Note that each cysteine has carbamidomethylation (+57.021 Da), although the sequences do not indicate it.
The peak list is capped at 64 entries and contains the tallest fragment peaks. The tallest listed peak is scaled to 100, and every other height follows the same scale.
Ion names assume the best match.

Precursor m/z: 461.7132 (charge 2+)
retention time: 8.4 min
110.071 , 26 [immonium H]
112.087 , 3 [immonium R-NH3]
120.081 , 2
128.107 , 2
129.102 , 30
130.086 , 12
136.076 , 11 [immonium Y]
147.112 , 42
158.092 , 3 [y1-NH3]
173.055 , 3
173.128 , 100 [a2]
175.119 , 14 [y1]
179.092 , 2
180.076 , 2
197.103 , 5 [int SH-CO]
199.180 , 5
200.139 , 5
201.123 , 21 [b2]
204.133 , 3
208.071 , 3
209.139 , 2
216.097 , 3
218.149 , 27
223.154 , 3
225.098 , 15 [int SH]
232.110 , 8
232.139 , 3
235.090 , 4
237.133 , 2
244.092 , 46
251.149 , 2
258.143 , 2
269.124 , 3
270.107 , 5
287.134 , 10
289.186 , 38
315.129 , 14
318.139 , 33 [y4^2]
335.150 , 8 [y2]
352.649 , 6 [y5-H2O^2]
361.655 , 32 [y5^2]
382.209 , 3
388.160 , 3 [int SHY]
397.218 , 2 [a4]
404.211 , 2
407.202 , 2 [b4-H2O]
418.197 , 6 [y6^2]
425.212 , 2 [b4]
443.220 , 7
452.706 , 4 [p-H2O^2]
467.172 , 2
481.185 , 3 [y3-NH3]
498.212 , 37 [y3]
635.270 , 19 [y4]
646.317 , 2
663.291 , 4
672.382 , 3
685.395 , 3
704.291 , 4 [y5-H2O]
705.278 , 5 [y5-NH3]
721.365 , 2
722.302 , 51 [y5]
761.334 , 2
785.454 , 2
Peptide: SLSHYCR
Match confidence: high
Modified residues: only the fixed ones | Intensity explained: 57% | Taxon: Arabidopsis thaliana | Stretches of unproven order: none

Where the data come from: The sample comes from Arabidopsis thaliana. Conditions of this sample: material: anthers; time: flower stage 12-15; genotype: QQS overexpression (35S:QQS-GFP); extract: anti-GFP immunoprecipitation. Proteolysis: trypsin. Fragment spectra were generated by HCD and measured on LTQ.